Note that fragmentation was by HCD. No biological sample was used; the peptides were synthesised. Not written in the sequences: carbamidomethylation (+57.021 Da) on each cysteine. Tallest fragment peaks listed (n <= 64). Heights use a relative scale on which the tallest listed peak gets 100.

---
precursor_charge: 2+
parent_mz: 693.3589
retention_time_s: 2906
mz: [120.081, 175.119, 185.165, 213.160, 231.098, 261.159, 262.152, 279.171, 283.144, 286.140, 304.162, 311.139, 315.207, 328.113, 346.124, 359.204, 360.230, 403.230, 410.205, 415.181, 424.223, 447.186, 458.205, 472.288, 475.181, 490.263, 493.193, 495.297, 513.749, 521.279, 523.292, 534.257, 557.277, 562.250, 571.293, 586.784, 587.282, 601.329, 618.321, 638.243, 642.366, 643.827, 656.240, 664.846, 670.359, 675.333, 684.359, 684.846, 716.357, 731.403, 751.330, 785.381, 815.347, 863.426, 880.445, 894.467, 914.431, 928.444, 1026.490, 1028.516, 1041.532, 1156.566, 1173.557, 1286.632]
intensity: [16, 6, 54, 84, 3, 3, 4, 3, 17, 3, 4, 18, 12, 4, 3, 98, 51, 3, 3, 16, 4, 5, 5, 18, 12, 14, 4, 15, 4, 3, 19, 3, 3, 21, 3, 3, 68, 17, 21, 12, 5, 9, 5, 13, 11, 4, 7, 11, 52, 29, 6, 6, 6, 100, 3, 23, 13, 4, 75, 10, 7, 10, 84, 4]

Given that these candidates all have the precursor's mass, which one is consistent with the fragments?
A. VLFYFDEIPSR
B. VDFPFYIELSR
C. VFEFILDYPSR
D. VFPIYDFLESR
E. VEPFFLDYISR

A.

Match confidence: 99%
Explained peaks: y1 at 175.119, y2 at 262.152, y3 at 359.204, y4 at 472.288, y5 at 601.329, y6 at 716.357, y7 at 863.426, y8 at 1026.490, y8^2+ at 513.749, y9 at 1173.557, y9^2+ at 587.282, y10 at 1286.632, y10^2+ at 643.827, b2 at 213.160, b3 at 360.230, b4 at 523.292, b5 at 670.359, b6 at 785.381, b7 at 914.431, a2 at 185.165, a4 at 495.297, a5 at 642.366, prec-H2O^2+ at 684.359, prec-NH3^2+ at 684.846, int. LF at 261.159, int. FY-CO at 283.144, int. FY at 311.139, int. LFY at 424.223, int. FYF at 458.205, int. LFYF at 571.293, immonium F at 120.081